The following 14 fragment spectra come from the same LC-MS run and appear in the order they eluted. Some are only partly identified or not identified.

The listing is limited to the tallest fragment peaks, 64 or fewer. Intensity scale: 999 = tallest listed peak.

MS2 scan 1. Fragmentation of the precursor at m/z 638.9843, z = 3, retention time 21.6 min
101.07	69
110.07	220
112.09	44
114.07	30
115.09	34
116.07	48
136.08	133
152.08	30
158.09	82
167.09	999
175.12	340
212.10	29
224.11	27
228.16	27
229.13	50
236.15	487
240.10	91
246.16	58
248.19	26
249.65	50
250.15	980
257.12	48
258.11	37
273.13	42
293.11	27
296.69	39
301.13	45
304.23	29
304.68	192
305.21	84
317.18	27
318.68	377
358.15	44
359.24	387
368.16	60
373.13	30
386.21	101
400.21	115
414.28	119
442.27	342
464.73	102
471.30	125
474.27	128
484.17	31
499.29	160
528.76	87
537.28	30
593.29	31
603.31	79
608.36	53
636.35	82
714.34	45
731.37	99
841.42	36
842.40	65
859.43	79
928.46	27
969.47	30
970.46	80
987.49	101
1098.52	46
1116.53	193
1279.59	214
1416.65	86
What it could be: {"[TMTpro]-H[Carbamidomethyl]HYEQQQEDLAR": "likely"}
Interpreted peaks:
imm Q: 101.07
imm H: 110.07
imm R-NH3: 112.09
imm Y: 136.08
y1-NH3: 158.09
y1: 175.12
y2-NH3: 229.13
int. EQ-H2O: 240.10
y2: 246.16
b1++: 250.15
int. QQ: 257.12
int. EQ: 258.11
int. HY-CO: 273.13
int. YE: 293.11
int. HY: 301.13
cleaved tag: 305.21
b2++: 318.68
y3: 359.24
int. QED: 373.13
b3++: 400.21
b4++: 464.73
a1: 471.30
y4: 474.27
b1: 499.29
b5++: 528.76
y5: 603.31
a2: 608.36
b2: 636.35
y6-NH3: 714.34
y6: 731.37
y7-H2O: 841.42
y7-NH3: 842.40
y7: 859.43
b4: 928.46
y8-H2O: 969.47
y8-NH3: 970.46
y8: 987.49
y9-H2O: 1098.52
y9: 1116.53
y10: 1279.59
y11: 1416.65

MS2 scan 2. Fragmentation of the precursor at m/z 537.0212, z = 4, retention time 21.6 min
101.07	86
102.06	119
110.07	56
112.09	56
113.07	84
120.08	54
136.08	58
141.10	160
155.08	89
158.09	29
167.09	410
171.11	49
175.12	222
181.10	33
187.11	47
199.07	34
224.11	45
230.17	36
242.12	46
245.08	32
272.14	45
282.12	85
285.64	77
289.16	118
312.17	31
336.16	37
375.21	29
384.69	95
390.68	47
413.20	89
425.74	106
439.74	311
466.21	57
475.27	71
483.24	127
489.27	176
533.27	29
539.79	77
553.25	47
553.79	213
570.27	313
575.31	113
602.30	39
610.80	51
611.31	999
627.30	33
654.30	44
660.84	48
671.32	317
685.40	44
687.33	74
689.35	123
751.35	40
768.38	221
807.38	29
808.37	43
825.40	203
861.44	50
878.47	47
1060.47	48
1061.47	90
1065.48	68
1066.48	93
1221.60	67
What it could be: {"[TMTpro]-RSNSEVEDVGPTSH[Carbamidomethyl]NR": "very likely"}
Backbone bonds with an ion: 12 of 15
Interpreted peaks:
imm E: 102.06
imm H: 110.07
imm R-NH3: 112.09
int. GP: 155.08
y1-NH3: 158.09
y1: 175.12
y3++: 242.12
int. ED: 245.08
y2-NH3: 272.14
int. SH[Carbamidomethyl]: 282.12
y4++: 285.64
y2: 289.16
y5++: 336.16
b4++: 375.21
y6++: 384.69
y7++: 413.20
b5++: 439.74
y12+++: 466.21
y3: 483.24
b6++: 489.27
y4-NH3: 553.25
b7++: 553.79
y4: 570.27
b8-H2O++: 602.30
b8++: 611.31
y5-NH3: 654.30
b9++: 660.84
y5: 671.32
b10++: 689.35
y6-NH3: 751.35
y6: 768.38
y7-H2O: 807.38
y7-NH3: 808.37
y7: 825.40
b5-NH3: 861.44
b5: 878.47
b8: 1221.60

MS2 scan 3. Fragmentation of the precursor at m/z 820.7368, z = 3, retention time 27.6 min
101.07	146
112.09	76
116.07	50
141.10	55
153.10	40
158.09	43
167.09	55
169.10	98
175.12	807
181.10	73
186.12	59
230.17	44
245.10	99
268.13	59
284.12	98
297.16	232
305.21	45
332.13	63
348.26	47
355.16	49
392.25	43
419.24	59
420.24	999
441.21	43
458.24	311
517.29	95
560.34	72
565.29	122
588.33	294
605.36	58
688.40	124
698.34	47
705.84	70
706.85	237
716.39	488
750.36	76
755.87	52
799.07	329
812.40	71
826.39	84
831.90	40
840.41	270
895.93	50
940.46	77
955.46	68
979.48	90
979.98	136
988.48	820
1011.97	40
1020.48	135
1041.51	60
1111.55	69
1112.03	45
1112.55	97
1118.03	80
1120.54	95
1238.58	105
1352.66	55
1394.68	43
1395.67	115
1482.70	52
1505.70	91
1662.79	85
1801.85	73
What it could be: {"[TMTpro]-DPAQPM[Oxidation]SPGEATQSGARPADR at M+1": "near certain"}
Backbone bonds with an ion: 10 of 20
Interpreted peaks:
imm Q: 101.07
imm R-NH3: 112.09
int. PA-CO: 141.10
y1-NH3: 158.09
int. PA: 169.10
y1: 175.12
y3++: 181.10
int. PM[Oxidation]: 245.10
int. PGE: 284.12
int. PAQ: 297.16
cleaved tag: 305.21
int. PM[Oxidation]S: 332.13
int. PGEA: 355.16
a1: 392.25
b1: 420.24
y4-NH3: 441.21
y4: 458.24
b2: 517.29
a3: 560.34
y11++: 565.29
b3: 588.33
a4: 688.40
y14-NH3++: 698.34
y14++: 706.85
b4: 716.39
y15++: 750.36
p-CH4SO+++: 799.07
y8-NH3: 812.40
y9-NH3: 940.46
y20-CH4SO++: 988.48
y20-NH3++: 1011.97
y20++: 1020.48
y10-NH3: 1041.51
y11-NH3: 1112.55
y14-H2O: 1394.68
y14-NH3: 1395.67
y15-NH3: 1482.70

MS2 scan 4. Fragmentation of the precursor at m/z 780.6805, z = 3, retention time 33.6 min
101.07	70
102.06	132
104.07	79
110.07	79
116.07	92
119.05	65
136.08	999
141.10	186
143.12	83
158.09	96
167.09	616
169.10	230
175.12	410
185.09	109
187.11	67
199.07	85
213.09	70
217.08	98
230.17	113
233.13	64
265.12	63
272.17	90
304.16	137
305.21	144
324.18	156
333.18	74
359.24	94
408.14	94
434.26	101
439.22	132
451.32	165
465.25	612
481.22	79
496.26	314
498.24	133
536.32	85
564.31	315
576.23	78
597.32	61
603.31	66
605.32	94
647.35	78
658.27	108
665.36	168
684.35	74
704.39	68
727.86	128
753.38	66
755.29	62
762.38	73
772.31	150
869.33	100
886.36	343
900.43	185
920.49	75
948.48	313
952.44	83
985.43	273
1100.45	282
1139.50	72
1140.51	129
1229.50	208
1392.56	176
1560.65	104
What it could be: {"[TMTpro]-C[Carbamidomethyl]VTDPAYEDVNNC[Carbamidomethyl]H[Carbamidomethyl]ER": "very likely"}
Backbone bonds with an ion: 14 of 15
Interpreted peaks:
imm E: 102.06
imm H: 110.07
imm Y: 136.08
int. PA-CO: 141.10
y1-NH3: 158.09
int. PA: 169.10
y1: 175.12
int. DP-CO: 185.09
int. TD-H2O: 199.07
int. DP: 213.09
int. TD: 217.08
y2: 304.16
cleaved tag: 305.21
int. YED: 408.14
b1: 465.25
y3-NH3: 481.22
y3: 498.24
a2: 536.32
b2: 564.31
int. PAYED: 576.23
b3-H2O: 647.35
y4: 658.27
b3: 665.36
y5-NH3: 755.29
b4-H2O: 762.38
y5: 772.31
y6-NH3: 869.33
y6: 886.36
a6: 920.49
b6: 948.48
y7: 985.43
y8: 1100.45
y9: 1229.50
y10: 1392.56
y12: 1560.65

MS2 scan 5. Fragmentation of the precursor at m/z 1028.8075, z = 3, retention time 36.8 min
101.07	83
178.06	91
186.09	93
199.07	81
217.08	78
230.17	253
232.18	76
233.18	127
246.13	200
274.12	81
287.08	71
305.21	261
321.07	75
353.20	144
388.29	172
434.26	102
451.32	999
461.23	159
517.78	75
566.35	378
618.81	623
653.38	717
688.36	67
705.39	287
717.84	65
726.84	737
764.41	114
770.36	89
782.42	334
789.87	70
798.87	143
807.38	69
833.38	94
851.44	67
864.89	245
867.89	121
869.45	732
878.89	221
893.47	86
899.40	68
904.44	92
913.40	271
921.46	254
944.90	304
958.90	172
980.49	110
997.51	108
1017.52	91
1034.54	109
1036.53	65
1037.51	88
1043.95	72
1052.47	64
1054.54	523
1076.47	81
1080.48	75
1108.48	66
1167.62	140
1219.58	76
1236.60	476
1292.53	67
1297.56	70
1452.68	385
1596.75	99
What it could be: {"[TMTpro]-ERDSELSDTDSGC[Carbamidomethyl]C[Carbamidomethyl]LGQSESDK[TMTpro] at M+1": "near certain"}
Backbone bonds with an ion: 17 of 21
Interpreted peaks:
imm Q: 101.07
int. GQ: 186.09
int. SE-H2O: 199.07
int. SE: 217.08
int. C[Carbamidomethyl]L-CO: 246.13
int. C[Carbamidomethyl]L: 274.12
cleaved tag: 305.21
int. C[Carbamidomethyl]C[Carbamidomethyl]: 321.07
b3++: 353.20
b1: 434.26
y1: 451.32
b5++: 461.23
b6++: 517.78
y2: 566.35
b8++: 618.81
y3: 653.38
b3-NH3: 688.36
b3: 705.39
b10-H2O++: 717.84
b10++: 726.84
y4-H2O: 764.41
b11++: 770.36
y4: 782.42
b12-H2O++: 789.87
b12++: 798.87
y5-H2O: 851.44
y5: 869.45
b13++: 878.89
a5: 893.47
b5-NH3: 904.44
b5: 921.46
b14++: 958.90
y6-NH3: 980.49
y6: 997.51
b6-NH3: 1017.52
b6: 1034.54
y7-H2O: 1036.53
y7-NH3: 1037.51
b16++: 1043.95
y7: 1054.54
y8: 1167.62
b8-NH3: 1219.58
b8: 1236.60
b10: 1452.68

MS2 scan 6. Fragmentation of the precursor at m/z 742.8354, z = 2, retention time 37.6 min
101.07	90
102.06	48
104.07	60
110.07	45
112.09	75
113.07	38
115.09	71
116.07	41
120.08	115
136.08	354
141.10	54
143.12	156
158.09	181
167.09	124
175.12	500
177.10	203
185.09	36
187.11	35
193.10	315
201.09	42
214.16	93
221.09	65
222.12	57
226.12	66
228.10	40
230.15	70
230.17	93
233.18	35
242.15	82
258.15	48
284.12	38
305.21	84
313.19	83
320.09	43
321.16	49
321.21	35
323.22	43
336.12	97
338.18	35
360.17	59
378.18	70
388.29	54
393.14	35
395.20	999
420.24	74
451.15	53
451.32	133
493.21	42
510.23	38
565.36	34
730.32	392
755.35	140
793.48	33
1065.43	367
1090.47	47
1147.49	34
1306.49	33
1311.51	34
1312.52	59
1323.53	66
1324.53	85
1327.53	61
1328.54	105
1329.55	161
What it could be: not identified

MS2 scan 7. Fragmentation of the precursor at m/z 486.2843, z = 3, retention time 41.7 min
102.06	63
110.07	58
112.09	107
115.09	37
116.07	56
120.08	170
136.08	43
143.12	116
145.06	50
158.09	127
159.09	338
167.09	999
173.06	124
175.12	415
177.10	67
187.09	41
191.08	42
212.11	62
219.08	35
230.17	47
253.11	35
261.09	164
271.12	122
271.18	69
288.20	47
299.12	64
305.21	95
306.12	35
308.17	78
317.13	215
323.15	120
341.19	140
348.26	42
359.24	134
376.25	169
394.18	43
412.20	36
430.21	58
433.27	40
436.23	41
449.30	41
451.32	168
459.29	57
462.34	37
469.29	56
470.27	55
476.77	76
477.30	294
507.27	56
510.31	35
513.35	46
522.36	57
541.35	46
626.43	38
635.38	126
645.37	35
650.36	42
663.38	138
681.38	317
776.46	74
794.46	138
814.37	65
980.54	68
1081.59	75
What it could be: {"[TMTpro]-ATWLH[Carbamidomethyl]QALR": "likely"}
Interpreted peaks:
imm H: 110.07
imm R-NH3: 112.09
y1-NH3: 158.09
imm W: 159.09
y1: 175.12
y2-NH3: 271.18
y2: 288.20
cleaved tag: 305.21
int. LH[Carbamidomethyl]: 308.17
int. H[Carbamidomethyl]Q: 323.15
y5++: 341.19
a1: 348.26
y3: 359.24
b1: 376.25
int. H[Carbamidomethyl]QA: 394.18
int. LH[Carbamidomethyl]Q: 436.23
a2: 449.30
b2-H2O: 459.29
y4-H2O: 469.29
y4-NH3: 470.27
b5-H2O++: 476.77
b2: 477.30
int. LH[Carbamidomethyl]QA: 507.27
a3: 635.38
b3-H2O: 645.37
b3: 663.38
y5: 681.38
b4: 776.46
y6: 794.46
y7: 980.54
y8: 1081.59

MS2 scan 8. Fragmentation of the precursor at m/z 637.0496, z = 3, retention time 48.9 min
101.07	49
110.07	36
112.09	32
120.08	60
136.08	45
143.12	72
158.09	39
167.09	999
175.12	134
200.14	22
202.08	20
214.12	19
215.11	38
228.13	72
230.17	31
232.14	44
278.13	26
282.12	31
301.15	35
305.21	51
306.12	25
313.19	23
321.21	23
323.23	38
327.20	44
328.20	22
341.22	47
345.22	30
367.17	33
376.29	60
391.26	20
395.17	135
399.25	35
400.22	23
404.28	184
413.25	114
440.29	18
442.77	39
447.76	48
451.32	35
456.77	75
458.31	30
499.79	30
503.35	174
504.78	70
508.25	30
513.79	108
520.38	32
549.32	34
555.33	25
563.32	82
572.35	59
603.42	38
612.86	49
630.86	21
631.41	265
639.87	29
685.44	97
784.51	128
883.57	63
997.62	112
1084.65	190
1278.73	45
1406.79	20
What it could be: {"[TMTpro]-VVQH[Carbamidomethyl]SNVVINLIGR": "very likely"}
Backbone bonds with an ion: 13 of 13
Interpreted peaks:
imm Q: 101.07
imm H: 110.07
imm R-NH3: 112.09
y1-NH3: 158.09
y1: 175.12
int. VQ-CO: 200.14
int. SN: 202.08
int. NV: 214.12
y2-NH3: 215.11
int. VQ: 228.13
y2: 232.14
int. H[Carbamidomethyl]S: 282.12
int. SNV: 301.15
cleaved tag: 305.21
int. NVV: 313.19
int. VIN: 327.20
y3-NH3: 328.20
int. INL: 341.22
y3: 345.22
a1: 376.29
int. SNVV: 400.22
b1: 404.28
b4++: 413.25
int. VINL: 440.29
b5-H2O++: 447.76
b5++: 456.77
y4: 458.31
b2: 503.35
b6-H2O++: 504.78
b6++: 513.79
y5-NH3: 555.33
b7++: 563.32
y5: 572.35
a3: 603.42
b8++: 612.86
y11-H2O++: 630.86
b3: 631.41
y11++: 639.87
y6: 685.44
y7: 784.51
y8: 883.57
y9: 997.62
y10: 1084.65
y11: 1278.73
y12: 1406.79

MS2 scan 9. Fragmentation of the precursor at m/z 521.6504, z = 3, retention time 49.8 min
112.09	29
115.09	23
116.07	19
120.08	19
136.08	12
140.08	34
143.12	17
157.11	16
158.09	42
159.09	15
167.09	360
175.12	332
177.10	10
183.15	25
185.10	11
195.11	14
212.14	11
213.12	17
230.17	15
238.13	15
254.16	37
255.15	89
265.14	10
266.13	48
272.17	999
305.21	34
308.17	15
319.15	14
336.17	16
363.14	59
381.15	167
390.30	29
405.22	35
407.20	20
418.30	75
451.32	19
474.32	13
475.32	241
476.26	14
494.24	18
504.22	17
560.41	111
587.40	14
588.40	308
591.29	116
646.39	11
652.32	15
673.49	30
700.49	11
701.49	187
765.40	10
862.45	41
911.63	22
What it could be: {"[TMTpro]-LGLIPIH[Carbamidomethyl]ADPR": "likely"}
Interpreted peaks:
imm R-NH3: 112.09
y1-H2O: 157.11
y1-NH3: 158.09
y1: 175.12
int. H[Carbamidomethyl]A-CO: 238.13
y2-H2O: 254.16
y2-NH3: 255.15
int. H[Carbamidomethyl]A: 266.13
y2: 272.17
cleaved tag: 305.21
int. IH[Carbamidomethyl]: 308.17
int. H[Carbamidomethyl]AD: 381.15
a1: 390.30
int. PIH[Carbamidomethyl]: 405.22
b1: 418.30
b2: 475.32
int. PIH[Carbamidomethyl]A: 476.26
int. IH[Carbamidomethyl]AD: 494.24
a3: 560.41
b3: 588.40
int. PIH[Carbamidomethyl]AD: 591.29
b9++: 646.39
y5: 652.32
a4: 673.49
b4: 701.49
y6: 765.40
y7: 862.45
b6: 911.63

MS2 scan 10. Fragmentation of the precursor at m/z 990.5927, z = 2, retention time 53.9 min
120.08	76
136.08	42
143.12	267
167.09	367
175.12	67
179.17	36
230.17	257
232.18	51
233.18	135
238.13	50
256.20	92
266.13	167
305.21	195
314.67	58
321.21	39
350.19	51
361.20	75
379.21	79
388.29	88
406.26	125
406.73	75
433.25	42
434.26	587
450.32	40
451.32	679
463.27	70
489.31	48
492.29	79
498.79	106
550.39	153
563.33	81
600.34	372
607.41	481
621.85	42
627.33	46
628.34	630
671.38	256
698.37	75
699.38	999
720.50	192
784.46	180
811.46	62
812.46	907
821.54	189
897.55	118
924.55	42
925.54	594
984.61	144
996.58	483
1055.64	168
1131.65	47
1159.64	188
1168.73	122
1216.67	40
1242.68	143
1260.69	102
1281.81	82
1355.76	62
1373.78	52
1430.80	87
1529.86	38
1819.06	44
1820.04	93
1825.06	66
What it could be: {"[TMTpro]-EH[Carbamidomethyl]ALLAYTLGVK[TMTpro]": "very likely"}
Backbone bonds with an ion: 11 of 11
Interpreted peaks:
imm Y: 136.08
int. H[Carbamidomethyl]A-CO: 238.13
int. H[Carbamidomethyl]A: 266.13
cleaved tag: 305.21
int. H[Carbamidomethyl]AL: 379.21
a1: 406.26
b1: 434.26
y1: 451.32
int. H[Carbamidomethyl]ALL: 492.29
b6++: 498.79
y2: 550.39
a2: 600.34
y3: 607.41
b8-H2O++: 621.85
b2: 628.34
a3: 671.38
b3: 699.38
y4: 720.50
a4: 784.46
b4: 812.46
y5: 821.54
a5: 897.55
b5: 925.54
y6: 984.61
b6: 996.58
y7: 1055.64
a7: 1131.65
b7: 1159.64
y8: 1168.73
b8-H2O: 1242.68
b8: 1260.69
y9: 1281.81
b9-H2O: 1355.76
b9: 1373.78
b10: 1430.80
b11: 1529.86

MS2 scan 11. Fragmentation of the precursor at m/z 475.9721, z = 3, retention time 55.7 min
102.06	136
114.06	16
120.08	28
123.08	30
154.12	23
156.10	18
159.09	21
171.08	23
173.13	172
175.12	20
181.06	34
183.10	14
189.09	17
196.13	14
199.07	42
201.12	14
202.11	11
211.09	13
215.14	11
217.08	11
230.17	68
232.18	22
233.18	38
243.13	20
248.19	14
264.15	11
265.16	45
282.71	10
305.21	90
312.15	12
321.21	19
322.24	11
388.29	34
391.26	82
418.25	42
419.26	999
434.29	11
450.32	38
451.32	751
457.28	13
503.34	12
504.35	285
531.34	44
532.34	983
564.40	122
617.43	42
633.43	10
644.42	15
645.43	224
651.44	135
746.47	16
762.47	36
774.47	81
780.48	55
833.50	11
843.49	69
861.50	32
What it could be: {"[TMTpro]-NLLESLK[TMTpro] at M+1": "near certain"}
Backbone bonds with an ion: 6 of 6
Interpreted peaks:
imm E: 102.06
int. SL-CO: 173.13
int. ES-CO: 189.09
int. ES-H2O: 199.07
int. SL: 201.12
int. LE-CO: 215.14
int. ES: 217.08
int. LE: 243.13
y2++: 282.71
cleaved tag: 305.21
a1: 391.26
b1: 419.26
y1-NH3: 434.29
y1: 451.32
a2: 504.35
b2: 532.34
y2: 564.40
a3: 617.43
y3-H2O: 633.43
b3: 645.43
y3: 651.44
a4: 746.47
y4-H2O: 762.47
b4: 774.47
y4: 780.48
a5: 833.50
b5-H2O: 843.49
b5: 861.50

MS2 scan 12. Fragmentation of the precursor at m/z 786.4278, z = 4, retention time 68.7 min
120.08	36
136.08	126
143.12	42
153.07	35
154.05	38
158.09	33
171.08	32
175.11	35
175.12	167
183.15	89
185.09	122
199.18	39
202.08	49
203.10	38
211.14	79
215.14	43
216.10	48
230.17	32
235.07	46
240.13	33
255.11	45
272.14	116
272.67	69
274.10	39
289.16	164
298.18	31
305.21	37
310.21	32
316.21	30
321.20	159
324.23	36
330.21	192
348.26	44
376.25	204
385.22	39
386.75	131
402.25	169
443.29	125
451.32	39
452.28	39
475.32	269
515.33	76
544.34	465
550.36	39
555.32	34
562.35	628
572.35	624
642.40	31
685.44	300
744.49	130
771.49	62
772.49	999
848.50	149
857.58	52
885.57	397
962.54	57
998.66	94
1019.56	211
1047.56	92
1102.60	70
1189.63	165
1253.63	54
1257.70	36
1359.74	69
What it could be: {"[TMTpro]-AVSPLLLTTTNSSEGLSM[Oxidation]GNYIGLINR at M+1": "near certain"}
Backbone bonds with an ion: 16 of 26
Interpreted peaks:
imm Y: 136.08
y1-NH3: 158.09
int. TT-CO: 175.11
y1: 175.12
int. PL-CO: 183.15
int. SP: 185.09
int. NS: 202.08
int. TT: 203.10
int. PL: 211.14
int. LT: 215.14
int. TN: 216.10
int. SM[Oxidation]: 235.07
y2-NH3: 272.14
int. SEG: 274.10
y2: 289.16
int. SPL: 298.18
cleaved tag: 305.21
int. PLL: 324.23
a1: 348.26
b1: 376.25
y3-NH3: 385.22
y3: 402.25
b2: 475.32
y4: 515.33
b3-H2O: 544.34
y5-NH3: 555.32
b3: 562.35
y5: 572.35
y6: 685.44
a5: 744.49
b5: 772.49
y7: 848.50
a6: 857.58
b6: 885.57
y8: 962.54
b7: 998.66
y9: 1019.56
y10-CH4SO: 1102.60
y11-CH4SO: 1189.63
y11: 1253.63
y13-CH4SO: 1359.74

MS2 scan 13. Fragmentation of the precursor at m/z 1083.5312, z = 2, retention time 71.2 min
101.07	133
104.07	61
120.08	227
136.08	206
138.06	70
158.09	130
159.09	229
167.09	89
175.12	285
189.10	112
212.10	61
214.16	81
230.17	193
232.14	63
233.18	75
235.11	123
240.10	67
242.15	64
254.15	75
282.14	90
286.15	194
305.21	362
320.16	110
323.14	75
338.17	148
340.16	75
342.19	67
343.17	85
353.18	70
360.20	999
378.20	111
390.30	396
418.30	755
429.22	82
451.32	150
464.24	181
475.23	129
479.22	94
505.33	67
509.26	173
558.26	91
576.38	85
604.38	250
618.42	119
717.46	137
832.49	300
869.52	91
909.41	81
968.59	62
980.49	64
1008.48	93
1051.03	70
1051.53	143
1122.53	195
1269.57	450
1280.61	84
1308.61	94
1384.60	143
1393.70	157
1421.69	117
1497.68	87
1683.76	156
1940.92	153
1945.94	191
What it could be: {"[TMTpro]-LWLDYC[Carbamidomethyl]QFLM[Oxidation]DQGR at M+1": "near certain"}
Backbone bonds with an ion: 8 of 13
Interpreted peaks:
imm Q: 101.07
imm F: 120.08
imm Y: 136.08
y1-NH3: 158.09
imm W: 159.09
y1: 175.12
y2: 232.14
cleaved tag: 305.21
y3-H2O: 342.19
y3-NH3: 343.17
y3: 360.20
a1: 390.30
b1: 418.30
y4: 475.23
y5-CH4SO: 558.26
a2: 576.38
b2: 604.38
b3: 717.46
b4: 832.49
p-CH4SO++: 1051.03
p-CH4SO++ isotope: 1051.53
y10-CH4SO: 1269.57
y11-CH4SO: 1384.60
y12-CH4SO: 1497.68
y13-CH4SO: 1683.76

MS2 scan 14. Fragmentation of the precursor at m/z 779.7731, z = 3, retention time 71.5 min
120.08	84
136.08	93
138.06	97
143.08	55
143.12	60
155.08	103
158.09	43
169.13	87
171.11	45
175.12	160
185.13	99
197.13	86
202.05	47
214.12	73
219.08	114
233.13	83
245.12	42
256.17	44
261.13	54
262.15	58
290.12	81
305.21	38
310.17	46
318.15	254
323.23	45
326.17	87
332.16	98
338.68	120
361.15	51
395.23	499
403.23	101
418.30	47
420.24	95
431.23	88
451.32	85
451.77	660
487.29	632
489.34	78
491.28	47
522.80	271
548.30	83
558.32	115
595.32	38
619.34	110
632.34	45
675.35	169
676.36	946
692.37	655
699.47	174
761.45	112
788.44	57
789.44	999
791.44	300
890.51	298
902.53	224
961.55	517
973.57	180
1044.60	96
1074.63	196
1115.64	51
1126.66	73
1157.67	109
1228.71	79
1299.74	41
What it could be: {"[TMTpro]-DAGAGLLAAAM[Oxidation]IAVVPGYISR at M+1": "near certain"}
Backbone bonds with an ion: 18 of 20
Interpreted peaks:
imm Y: 136.08
int. AA: 143.08
int. GL-CO: 143.12
int. PG: 155.08
y1-NH3: 158.09
int. VP-CO: 169.13
int. GL: 171.11
y1: 175.12
int. LA: 185.13
int. VP: 197.13
int. AAA: 214.12
int. AM[Oxidation]: 219.08
int. M[Oxidation]I-CO: 233.13
y2-NH3: 245.12
int. LAA: 256.17
int. M[Oxidation]I: 261.13
y2: 262.15
int. AAM[Oxidation]: 290.12
cleaved tag: 305.21
int. PGY: 318.15
int. AM[Oxidation]I: 332.16
int. AAAM[Oxidation]: 361.15
b1: 420.24
int. M[Oxidation]IAV: 431.23
b2: 491.28
b3: 548.30
y5: 595.32
b4: 619.34
y6-NH3: 675.35
b5: 676.36
y6: 692.37
a6: 761.45
b6: 789.44
y7: 791.44
y8: 890.51
b7: 902.53
y9: 961.55
b8: 973.57
b9: 1044.60
y10: 1074.63
b10: 1115.64
y11-CH4SO: 1157.67
y12-CH4SO: 1228.71
y13-CH4SO: 1299.74

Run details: The sample comes from Homo sapiens. The proteins were cleaved with trypsin. Recorded with HCD fragmentation (instrument: Q Exactive).